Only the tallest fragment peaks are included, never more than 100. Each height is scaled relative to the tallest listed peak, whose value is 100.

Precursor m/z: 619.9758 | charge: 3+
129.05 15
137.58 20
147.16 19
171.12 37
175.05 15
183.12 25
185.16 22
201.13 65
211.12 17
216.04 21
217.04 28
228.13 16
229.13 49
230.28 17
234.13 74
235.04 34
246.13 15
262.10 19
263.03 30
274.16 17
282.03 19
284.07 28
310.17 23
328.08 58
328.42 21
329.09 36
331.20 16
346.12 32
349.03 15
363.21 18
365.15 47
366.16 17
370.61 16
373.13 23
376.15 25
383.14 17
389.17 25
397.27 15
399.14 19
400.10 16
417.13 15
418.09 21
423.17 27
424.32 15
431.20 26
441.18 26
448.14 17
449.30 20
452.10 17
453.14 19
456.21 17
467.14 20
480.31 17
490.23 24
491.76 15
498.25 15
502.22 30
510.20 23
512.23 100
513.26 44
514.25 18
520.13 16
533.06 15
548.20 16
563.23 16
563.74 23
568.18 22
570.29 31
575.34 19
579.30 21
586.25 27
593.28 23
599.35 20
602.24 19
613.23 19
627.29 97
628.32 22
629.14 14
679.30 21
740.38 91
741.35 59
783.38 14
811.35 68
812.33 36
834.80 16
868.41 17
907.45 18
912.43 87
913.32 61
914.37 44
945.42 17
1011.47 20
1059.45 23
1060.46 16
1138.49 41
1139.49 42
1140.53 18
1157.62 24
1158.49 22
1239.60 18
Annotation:
147.16  y1
234.13  y2
365.15  y3
183.12  y3^2+
512.23  y4
627.29  y5
740.38  y6
811.35  y7
912.43  y8
1059.45  y9
229.13  b2
328.08  b3
441.18  b4
129.05  y1-H2O
211.12  b2-H2O
310.17  b3-H2O
201.13  a2
513.26  y4 isotope
628.32  y5 isotope
812.33  y7 isotope
913.32  y8 isotope
1060.46  y9 isotope
Sequences that fit:
1. EVVLC(cam)TPFTALDFMSK [secure]
PTMs: carbamidomethylation on C5
Molecular formula: C84H132N18O25S2
Intensity explained: 38%
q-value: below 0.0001
From protein: Triosephosphate isomerase (tpiA, Q115Y7)
Protein positions: 38-53
Organism: Trichodesmium erythraeum
Neutral mass: 1856.906 Da
Order not shown by the fragments: E1-V2, C5-P7

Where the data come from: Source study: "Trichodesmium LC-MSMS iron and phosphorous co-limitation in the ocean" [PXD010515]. This one is from Trichodesmium erythraeum IMS101. Sample conditions: strain: IMS101. The digesting enzyme was trypsin. The experiment used Orbitrap Fusion as its mass spectrometer. MS2 resolution: low (0.5 m/z tolerance).